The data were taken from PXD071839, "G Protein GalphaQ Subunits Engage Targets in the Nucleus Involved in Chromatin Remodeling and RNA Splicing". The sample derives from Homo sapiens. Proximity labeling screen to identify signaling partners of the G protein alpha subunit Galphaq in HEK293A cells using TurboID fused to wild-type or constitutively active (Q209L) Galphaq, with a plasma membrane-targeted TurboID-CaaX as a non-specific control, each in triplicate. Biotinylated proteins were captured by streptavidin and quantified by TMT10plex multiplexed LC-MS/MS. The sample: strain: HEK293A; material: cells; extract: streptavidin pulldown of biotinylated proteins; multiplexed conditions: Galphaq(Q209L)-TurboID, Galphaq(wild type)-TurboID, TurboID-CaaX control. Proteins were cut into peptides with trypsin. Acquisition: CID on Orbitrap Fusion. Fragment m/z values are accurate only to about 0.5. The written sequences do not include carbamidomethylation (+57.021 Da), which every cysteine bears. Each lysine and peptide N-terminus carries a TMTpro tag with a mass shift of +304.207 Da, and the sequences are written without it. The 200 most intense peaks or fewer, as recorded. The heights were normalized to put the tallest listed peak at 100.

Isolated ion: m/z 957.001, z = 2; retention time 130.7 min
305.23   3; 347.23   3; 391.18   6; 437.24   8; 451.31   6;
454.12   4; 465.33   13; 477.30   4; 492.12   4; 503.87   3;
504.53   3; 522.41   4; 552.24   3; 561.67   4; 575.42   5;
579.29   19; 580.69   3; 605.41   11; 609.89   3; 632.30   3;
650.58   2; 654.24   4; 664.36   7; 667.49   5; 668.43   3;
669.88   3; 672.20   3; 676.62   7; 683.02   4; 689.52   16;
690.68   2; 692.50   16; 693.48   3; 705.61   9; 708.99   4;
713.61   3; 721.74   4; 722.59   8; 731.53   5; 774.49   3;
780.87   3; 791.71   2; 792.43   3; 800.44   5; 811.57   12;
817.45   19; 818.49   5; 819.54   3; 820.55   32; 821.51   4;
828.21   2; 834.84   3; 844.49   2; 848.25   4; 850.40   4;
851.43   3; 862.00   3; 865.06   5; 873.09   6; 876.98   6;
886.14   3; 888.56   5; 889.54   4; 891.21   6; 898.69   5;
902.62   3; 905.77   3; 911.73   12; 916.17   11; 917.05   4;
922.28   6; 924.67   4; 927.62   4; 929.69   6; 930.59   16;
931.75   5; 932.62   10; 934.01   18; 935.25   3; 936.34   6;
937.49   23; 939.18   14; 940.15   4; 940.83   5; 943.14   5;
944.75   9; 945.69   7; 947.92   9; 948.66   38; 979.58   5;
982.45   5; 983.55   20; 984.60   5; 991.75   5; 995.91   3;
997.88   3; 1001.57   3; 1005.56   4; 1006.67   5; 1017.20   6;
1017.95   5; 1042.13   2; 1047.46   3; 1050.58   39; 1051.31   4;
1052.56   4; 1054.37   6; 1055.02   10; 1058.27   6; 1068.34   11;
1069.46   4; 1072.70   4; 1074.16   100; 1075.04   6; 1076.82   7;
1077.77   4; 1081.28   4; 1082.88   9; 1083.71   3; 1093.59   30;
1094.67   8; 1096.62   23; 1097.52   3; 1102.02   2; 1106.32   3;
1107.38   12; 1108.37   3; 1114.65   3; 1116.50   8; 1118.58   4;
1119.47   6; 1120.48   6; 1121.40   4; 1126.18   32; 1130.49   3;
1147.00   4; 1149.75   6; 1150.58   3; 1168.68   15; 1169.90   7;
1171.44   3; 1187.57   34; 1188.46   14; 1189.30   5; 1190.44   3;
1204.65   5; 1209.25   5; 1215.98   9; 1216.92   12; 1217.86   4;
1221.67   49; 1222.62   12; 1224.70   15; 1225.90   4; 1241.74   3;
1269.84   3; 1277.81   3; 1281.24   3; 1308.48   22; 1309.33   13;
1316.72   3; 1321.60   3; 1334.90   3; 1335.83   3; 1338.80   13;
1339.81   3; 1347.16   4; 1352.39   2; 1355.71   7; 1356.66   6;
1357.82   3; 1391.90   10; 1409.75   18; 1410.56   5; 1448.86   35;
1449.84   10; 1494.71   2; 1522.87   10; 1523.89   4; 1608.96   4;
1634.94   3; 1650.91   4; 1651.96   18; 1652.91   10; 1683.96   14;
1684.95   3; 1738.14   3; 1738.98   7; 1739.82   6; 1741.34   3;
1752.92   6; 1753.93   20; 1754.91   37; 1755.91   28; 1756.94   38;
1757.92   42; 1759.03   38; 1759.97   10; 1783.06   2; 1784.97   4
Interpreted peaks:
y3 391.18
a1 437.24
b1 465.33
y5 575.42
b3 579.29
y6 689.52
y6 isotope 690.68
b4 692.50
b4 isotope 693.48
a5 792.43
y7-NH3 800.44
y7 817.45
y7 isotope 818.49
b5 820.55
b5 isotope 821.51
y8 930.59
y8 isotope 931.75
precursor-H2O++ 947.92
b6 983.55
b6 isotope 984.60
y9 1093.59
y9 isotope 1094.67
b7 1096.62
b7 isotope 1097.52
y10-NH3 1204.65
y10 1221.67
y10 isotope 1222.62
b8 1224.70
b8 isotope 1225.90
y11-H2O 1316.72
b9 1338.80
b9 isotope 1339.81
y12 or b10-H2O 1391.90
b10 1409.75
b10 isotope 1410.56
y13 1448.86
y13 isotope 1449.84
b11 1522.87
b11 isotope 1523.89
b12-NH3 1634.94
b12 1651.96
b12 isotope 1652.91
b13 1738.98
b13 isotope 1739.82
Call: CGGIQYLQNAIESR
Conf.: 99%
PTMs: only the fixed ones; Molecular formula: C75[13C]7H134N22[15N]2O26S; Explained intensity: 30%; Bonds covered: 12 of 13; Species: Homo sapiens; Measured neutral mass: 1911.987 Da